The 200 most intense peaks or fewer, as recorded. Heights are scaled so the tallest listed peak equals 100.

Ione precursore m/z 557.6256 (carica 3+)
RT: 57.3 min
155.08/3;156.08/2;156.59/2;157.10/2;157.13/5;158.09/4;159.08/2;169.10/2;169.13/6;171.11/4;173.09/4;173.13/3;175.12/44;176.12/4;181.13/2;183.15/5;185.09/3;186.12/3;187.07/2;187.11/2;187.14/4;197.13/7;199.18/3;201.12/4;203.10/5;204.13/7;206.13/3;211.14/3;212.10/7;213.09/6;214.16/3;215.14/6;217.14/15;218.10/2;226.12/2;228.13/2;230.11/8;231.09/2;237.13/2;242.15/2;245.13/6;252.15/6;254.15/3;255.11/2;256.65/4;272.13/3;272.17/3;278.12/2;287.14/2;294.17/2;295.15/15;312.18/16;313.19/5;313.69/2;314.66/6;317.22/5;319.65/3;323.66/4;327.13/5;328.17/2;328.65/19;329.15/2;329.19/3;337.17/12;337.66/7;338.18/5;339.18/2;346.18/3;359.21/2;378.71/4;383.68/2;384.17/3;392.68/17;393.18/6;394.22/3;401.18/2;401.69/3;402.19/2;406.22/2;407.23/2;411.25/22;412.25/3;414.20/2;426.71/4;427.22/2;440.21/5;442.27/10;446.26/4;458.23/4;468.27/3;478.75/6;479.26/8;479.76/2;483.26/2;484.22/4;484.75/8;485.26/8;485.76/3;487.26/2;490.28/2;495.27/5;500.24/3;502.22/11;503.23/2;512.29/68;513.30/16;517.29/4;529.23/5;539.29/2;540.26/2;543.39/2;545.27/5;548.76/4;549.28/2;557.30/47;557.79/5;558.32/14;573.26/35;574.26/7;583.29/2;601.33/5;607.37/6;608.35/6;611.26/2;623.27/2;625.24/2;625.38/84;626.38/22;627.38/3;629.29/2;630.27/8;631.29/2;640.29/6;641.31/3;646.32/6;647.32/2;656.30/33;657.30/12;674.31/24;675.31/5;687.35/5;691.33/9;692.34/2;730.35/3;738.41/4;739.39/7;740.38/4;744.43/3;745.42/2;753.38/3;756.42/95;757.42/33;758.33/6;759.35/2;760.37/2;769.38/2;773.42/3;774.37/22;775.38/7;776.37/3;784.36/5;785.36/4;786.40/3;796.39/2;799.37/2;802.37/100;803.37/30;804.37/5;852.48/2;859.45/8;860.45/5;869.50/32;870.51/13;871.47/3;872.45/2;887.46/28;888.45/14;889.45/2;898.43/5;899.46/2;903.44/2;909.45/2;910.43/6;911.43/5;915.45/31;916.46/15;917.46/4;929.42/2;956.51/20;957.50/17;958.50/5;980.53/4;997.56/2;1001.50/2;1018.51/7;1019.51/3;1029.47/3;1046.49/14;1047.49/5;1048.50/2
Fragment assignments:
155.08	internal TA-18
156.59	y2^2+
158.09	y1-17
173.09	internal TA
173.13	internal TV-28
175.12	y1
176.12	y1 isotope
187.14	internal LT-28
197.13	internal LT-18
201.12	internal TV
203.10	internal ET-28
206.13	y3^2+
212.10	internal TQ-18
213.09	internal ET-18
214.16	internal QI-28
215.14	internal LT
217.14	internal IM-28
230.11	internal TQ
231.09	internal ET
237.13	internal VH
242.15	internal QI
245.13	internal IM
255.11	b2-17
256.65	y4^2+
272.13	b2
287.14	b5^2+
295.15	y2-17
312.18	y2
313.19	y5^2+
328.17	internal MLT-18
328.65	b6-18^2+
337.66	b6^2+
338.18	internal TVH
339.18	internal TVH isotope
346.18	internal MLT
378.71	y6^2+
392.68	b7-18^2+
393.18	b7-18^2+ isotope
394.22	y3-17
401.18	b3
401.69	b7^2+
402.19	b7^2+ isotope
411.25	y3
412.25	y3 isotope
458.23	b8^2+
484.22	b4-18
490.28	y8-18^2+
495.27	y4-17
502.22	b4
512.29	y4
513.30	y4 isotope
545.27	a5
573.26	b5
607.37	y5-18
608.35	y5-17
625.38	y5
626.38	y5 isotope
627.38	y5 2nd isotope
646.32	a6
647.32	a6 isotope
656.30	b6-18
674.31	b6
675.31	b6 isotope
738.41	y6-18
739.39	y6-17
756.42	y6
757.42	y6 isotope
774.37	a7
775.38	a7 isotope
784.36	b7-18
785.36	b7-18 isotope
802.37	b7
803.37	b7 isotope
804.37	b7 2nd isotope
852.48	y7-17
869.50	y7
870.51	y7 isotope
887.46	a8
898.43	b8-17
915.45	b8
916.46	b8 isotope
917.46	b8 2nd isotope
980.53	y8-17
997.56	y8
1029.47	b9-17
1046.49	b9
1047.49	b9 isotope
1048.50	b9 2nd isotope
Match: DRETATQIMLTVHR
Assignment confidence: high, 99%
Intensity explained: 68%
Bonds covered: 12 of 13
Species: Cupriavidus metallidurans
Order taken from the database: D1-R2

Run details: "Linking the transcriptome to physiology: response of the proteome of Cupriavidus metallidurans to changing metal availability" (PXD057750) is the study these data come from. The material is from Cupriavidus metallidurans CH34. Sample details: medium: Tris-buffered mineral salt medium with sodium gluconate. The enzyme used for digestion was trypsin. Tandem mass spectra were obtained on Orbitrap Exploris 480 by means of HCD fragmentation.